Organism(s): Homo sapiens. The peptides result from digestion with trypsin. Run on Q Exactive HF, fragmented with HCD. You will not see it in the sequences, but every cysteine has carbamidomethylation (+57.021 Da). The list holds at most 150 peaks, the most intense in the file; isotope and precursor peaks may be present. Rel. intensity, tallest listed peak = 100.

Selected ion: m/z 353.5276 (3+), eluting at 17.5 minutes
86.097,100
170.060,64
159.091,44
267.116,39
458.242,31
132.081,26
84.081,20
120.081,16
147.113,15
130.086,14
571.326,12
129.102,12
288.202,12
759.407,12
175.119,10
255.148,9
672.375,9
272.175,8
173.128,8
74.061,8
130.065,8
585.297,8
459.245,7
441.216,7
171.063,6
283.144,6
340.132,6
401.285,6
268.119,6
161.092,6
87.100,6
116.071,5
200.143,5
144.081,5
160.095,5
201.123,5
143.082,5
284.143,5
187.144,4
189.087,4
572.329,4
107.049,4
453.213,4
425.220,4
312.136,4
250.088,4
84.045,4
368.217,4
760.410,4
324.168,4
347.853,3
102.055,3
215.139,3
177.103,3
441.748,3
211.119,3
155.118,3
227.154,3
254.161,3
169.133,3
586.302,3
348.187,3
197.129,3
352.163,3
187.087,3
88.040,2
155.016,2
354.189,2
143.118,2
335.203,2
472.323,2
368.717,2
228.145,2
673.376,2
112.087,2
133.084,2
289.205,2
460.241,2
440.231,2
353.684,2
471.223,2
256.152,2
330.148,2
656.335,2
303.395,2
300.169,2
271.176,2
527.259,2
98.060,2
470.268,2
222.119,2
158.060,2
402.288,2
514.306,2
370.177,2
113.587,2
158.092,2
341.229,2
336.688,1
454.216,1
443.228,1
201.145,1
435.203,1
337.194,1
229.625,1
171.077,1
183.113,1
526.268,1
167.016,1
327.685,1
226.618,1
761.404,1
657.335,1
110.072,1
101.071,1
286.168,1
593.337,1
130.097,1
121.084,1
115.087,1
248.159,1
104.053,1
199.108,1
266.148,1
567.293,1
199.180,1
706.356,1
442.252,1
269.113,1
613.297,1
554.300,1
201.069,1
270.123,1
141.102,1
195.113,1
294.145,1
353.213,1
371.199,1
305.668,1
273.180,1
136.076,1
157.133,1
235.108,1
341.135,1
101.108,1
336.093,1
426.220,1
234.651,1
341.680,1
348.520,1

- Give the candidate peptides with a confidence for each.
  EVASTLWPR (confidence 0.95)

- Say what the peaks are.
  imm. E-18 at 84.045; imm. L/I at 86.097; imm. L/I M+1 at 87.100; a1 at 102.055; imm. R-17 at 112.087; y1-17 at 158.092; imm. W at 159.091; imm. W M+1 at 160.095; y1 at 175.119; a2 at 201.123; y3^2 at 229.625; y2-17 at 255.148; y2-17 M+1 at 256.152; y2 at 272.175; y2 M+1 at 273.180; y4^2 at 286.168; y5-18^2 at 327.685; y5^2 at 336.688; precursor-17^3 at 347.853; precursor-17^3 M+1 at 348.187; precursor-17^3 M+2 at 348.520; y6-18^2 at 371.199; y3-17 at 441.216; y3 at 458.242; y3 M+1 at 459.245; y4-17 at 554.300; y4 at 571.326; y4 M+1 at 572.329; y5 at 672.375; y5 M+1 at 673.376; y6 at 759.407; y6 M+1 at 760.410

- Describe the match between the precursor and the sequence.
  The theoretical value, m/z 353.5258, yields a relative error of +5.0 ppm.

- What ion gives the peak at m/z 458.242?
  Peak at m/z 458.242, assigned y3: the last 3 residues (WPR), charge 1+.

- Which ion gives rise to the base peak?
  Assignment for m/z 86.097: imm. L/I, i.e. the immonium ion of leucine or isoleucine.